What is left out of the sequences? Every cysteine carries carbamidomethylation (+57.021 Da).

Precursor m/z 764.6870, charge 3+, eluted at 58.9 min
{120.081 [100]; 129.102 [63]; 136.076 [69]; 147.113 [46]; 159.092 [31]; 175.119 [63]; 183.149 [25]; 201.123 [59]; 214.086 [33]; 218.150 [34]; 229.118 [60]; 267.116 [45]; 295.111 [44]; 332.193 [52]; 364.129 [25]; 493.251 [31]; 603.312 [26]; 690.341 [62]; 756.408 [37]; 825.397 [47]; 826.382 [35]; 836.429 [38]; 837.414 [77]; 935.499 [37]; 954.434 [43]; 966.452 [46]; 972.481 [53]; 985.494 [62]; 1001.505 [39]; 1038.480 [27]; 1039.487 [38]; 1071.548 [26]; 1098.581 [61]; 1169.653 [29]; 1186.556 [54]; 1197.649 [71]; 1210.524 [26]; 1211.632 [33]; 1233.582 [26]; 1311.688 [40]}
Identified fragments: 175.119: y1 | 603.312: y5 | 690.341: y6 | 837.414: y7 | 966.452: y8 | 1210.524: y10 | 836.429: b7 | 935.499: b8 | 120.081: immonium F
Likeliest peptide: KFNEVFAVM[+15.9949]DEEFSAELDR (prob. 90%)
Modifications: oxidation on M9
Monoisotopic mass: 2291.0416 Da
Explained intensity: 26%
Cleavages seen: 8 of 18
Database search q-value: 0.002
Precursor neutral mass: 2291.039 Da
Order taken from the database: K1-A7, D10-E11, A15-D18

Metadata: Sample conditions: organism: Metallosphaera javensis and Candidatus Micrarchaeota ARM-1; material: whole cells; treatment: co-culture with symbiont ARM-1. Proteolytic enzyme: trypsin. Fragmentation was carried out by HCD, with Orbitrap Exploris 480 as the instrument.